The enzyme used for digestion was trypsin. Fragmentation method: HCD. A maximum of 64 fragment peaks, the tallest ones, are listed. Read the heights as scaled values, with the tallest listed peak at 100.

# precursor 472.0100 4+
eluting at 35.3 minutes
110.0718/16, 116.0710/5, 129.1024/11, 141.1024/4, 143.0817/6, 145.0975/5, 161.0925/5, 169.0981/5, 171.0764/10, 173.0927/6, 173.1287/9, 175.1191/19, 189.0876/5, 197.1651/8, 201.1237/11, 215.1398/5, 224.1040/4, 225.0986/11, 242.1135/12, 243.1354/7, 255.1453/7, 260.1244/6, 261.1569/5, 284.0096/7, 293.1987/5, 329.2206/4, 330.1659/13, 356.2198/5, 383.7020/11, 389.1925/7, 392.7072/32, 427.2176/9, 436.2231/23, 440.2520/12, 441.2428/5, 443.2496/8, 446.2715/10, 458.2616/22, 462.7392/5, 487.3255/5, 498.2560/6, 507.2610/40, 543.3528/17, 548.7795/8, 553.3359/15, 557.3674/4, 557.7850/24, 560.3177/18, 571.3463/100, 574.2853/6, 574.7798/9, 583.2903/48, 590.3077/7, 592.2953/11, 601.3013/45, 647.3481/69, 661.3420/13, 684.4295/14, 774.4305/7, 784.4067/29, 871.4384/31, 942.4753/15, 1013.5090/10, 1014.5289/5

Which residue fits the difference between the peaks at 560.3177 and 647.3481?
The residue mass of serine (S) is 87.0320, which matches the gap of 87.0304.

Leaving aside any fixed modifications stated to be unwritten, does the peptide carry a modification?
Nope.

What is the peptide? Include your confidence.
1. KSLEIISTAASHSNSAIR, probability 0.99

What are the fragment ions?
110.0718 immonium H
143.0817 internal AA
145.0975 internal TA-28
161.0925 internal ST-28
171.0764 internal ST-18
173.0927 internal TA
173.1287 internal SL-28
175.1191 y1
189.0876 internal ST
201.1237 internal SL
215.1398 internal LE-28
225.0986 internal SH
242.1135 internal STA-18
243.1354 internal LE
260.1244 internal STA
329.2206 b3
330.1659 internal SLE
356.2198 internal LEI
383.7020 y7-18^2
392.7072 y7^2
427.2176 y8-18^2
436.2231 y8^2
440.2520 b4-18
443.2496 internal SLEI
446.2715 y4
458.2616 b4
462.7392 y9-18^2
498.2560 y10-18^2
507.2610 y10^2
543.3528 a5
548.7795 y11-18^2
553.3359 b5-18
557.7850 y11^2
560.3177 y5
571.3463 b5
592.2953 y12-18^2
601.3013 y12^2
647.3481 y6
684.4295 b6
784.4067 y7
871.4384 y8
942.4753 y9
1013.5090 y10

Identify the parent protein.
FYVE, RhoGEF and PH domain-containing protein 4 (FGD4, Q96M96), residues 378 to 395.